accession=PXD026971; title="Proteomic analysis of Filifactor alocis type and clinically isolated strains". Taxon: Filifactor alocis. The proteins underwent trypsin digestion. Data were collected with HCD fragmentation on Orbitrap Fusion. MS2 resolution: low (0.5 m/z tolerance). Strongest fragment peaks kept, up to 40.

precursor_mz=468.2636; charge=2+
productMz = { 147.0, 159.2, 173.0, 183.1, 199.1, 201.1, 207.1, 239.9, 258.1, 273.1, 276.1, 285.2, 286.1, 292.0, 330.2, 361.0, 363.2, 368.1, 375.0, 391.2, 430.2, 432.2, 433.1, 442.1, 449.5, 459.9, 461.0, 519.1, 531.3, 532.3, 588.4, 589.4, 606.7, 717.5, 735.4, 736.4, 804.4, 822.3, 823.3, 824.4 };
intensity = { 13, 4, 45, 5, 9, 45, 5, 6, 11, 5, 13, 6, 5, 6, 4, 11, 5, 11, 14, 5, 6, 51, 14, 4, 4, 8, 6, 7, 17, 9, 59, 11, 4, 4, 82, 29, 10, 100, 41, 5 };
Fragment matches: 147.0 (y1), 173.0 (a2), 183.1 (b2-H2O), 201.1 (b2), 258.1 (y2-H2O), 276.1 (y2), 330.2 (b3-H2O), 368.1 (y7++), 375.0 (y3), 432.2 (y4), 433.1 (y4 isotope), 531.3 (y5), 588.4 (y6), 589.4 (y6 isotope), 717.5 (y7-H2O), 735.4 (y7), 736.4 (y7 isotope), 804.4 (y8-H2O), 822.3 (y8), 823.3 (y8 isotope)
Interpretation: ISFGVGVEK (confident)
Chemical formula: C43H70N10O13
Intensity explained: 83%
Backbone bonds with an ion: 8 of 8
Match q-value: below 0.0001
Organism: Filifactor alocis
Order not fixed by the main ion series: none